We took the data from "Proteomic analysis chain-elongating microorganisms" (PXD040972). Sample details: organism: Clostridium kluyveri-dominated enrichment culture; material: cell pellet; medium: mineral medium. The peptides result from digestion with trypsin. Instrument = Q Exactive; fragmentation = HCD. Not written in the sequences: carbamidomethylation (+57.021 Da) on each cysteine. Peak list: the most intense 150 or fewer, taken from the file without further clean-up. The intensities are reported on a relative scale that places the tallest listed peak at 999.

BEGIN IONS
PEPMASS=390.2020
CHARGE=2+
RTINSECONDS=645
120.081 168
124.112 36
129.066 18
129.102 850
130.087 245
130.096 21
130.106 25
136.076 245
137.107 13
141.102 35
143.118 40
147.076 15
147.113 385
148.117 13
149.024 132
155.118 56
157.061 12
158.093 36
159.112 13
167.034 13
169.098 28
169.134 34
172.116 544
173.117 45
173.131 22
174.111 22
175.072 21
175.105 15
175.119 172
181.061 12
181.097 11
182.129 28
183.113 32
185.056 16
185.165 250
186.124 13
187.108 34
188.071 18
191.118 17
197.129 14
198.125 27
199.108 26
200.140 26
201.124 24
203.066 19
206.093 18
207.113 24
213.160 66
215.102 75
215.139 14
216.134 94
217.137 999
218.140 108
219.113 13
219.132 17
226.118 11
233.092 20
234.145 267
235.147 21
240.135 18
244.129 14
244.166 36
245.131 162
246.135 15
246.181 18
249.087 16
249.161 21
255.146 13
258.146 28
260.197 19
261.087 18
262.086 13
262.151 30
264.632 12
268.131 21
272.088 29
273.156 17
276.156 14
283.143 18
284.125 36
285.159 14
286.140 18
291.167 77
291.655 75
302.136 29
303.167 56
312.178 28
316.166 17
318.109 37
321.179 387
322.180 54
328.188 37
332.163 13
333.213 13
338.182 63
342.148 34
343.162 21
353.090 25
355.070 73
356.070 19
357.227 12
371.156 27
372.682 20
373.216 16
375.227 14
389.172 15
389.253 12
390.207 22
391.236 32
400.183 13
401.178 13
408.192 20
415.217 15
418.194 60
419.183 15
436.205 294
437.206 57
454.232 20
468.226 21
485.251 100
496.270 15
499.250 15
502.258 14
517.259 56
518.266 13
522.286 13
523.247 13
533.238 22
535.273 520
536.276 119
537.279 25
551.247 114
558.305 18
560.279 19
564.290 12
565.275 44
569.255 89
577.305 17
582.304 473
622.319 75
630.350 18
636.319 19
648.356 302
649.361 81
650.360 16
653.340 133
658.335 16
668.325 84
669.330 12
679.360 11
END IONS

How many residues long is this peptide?
It contains 7 residues.

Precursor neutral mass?
778.389 Da, found by subtracting 1.00728 from the m/z and multiplying the difference by 2.

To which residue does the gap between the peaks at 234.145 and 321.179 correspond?
Peak-to-peak difference 87.034; matches serine (S), residue mass 87.032.

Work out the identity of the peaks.
y(1)-H2O 129.102, y(1)-NH3 130.087, y(1)-H2O isotope 130.106, int. SS-CO 147.076, y(1) 147.113, y(1) isotope 148.117, int. SS-H2O 157.061, int. SS 175.072, int. DS-H2O 185.056, int. LV-CO 185.165, int. VD-CO 187.108, int. DS 203.066, int. LV 213.160, int. VD 215.102, y(2)-H2O 216.134, a(2) 217.137, a(2) isotope 218.140, y(2) 234.145, y(2) isotope 235.147, b(2) 245.131, b(2) isotope 246.135, int. VDS-H2O 284.125, int. VDS 302.136, y(3)-H2O 303.167, y(6)-NH3++ 316.166, y(3) 321.179, y(3) isotope 322.180, int. LVD 328.188, int. LVDS 415.217, y(4)-H2O 418.194, y(4) 436.205, y(4) isotope 437.206, y(5)-H2O 517.259, y(5)-H2O isotope 518.266, y(5) 535.273, y(5) isotope 536.276, y(5) 2nd isotope 537.279, y(6)-H2O 630.350, y(6) 648.356, y(6) isotope 649.361, y(6) 2nd isotope 650.360

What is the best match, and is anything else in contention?
MLVDSSK
Probability correct: 99%

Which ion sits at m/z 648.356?
Assignment for m/z 648.356: y(6), i.e. the last 6 residues (LVDSSK), charge 1+.

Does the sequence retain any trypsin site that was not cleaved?
Missed sites: 0.

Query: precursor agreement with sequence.
Calc. m/z 390.2020, error -0.1 ppm.

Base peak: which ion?
You are looking at a(2) at m/z 217.137, which corresponds to the first 2 residues (ML), charge 1+, minus CO.